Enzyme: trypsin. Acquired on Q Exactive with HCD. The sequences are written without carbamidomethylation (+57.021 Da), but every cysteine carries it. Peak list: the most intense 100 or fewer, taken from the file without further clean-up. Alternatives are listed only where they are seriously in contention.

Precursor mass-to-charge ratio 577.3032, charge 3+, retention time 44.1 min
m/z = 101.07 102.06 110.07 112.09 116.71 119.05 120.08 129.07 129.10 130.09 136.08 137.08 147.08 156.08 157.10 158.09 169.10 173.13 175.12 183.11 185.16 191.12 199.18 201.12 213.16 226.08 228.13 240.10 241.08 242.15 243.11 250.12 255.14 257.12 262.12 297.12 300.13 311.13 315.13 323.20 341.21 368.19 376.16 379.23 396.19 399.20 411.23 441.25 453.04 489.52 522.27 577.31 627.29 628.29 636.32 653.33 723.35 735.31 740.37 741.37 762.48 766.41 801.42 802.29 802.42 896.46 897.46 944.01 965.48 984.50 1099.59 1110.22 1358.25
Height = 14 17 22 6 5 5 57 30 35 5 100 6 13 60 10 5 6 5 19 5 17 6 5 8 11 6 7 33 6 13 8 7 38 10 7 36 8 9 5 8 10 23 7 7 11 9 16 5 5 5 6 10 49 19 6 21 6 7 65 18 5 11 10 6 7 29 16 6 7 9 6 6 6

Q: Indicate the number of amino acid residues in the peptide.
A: 15 residues.

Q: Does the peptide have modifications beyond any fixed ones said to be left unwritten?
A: No, there is none to report.

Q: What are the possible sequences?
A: VLQQAFNYLNQGVVH 99%

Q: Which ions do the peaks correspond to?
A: 101.07 imm. Q | 110.07 imm. H | 120.08 imm. F | 136.08 imm. Y | 137.08 imm. Y iso1 | 156.08 y1 | 185.16 a2 | 213.16 b2 | 255.14 y2 | 300.13 internal NQG | 323.20 b3-H2O | 341.21 b3 | 399.20 internal NQGV | 411.23 y4 | 441.25 internal LQQA | 522.27 y9(2+) | 653.33 y6 | 766.41 y7 | 801.42 b7 | 802.42 b7 iso1

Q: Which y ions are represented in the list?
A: y1, y2, y4, y6, y7 and y9.

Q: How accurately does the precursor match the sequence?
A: That is an error of -4.0 ppm, since the calculated m/z is 577.3055.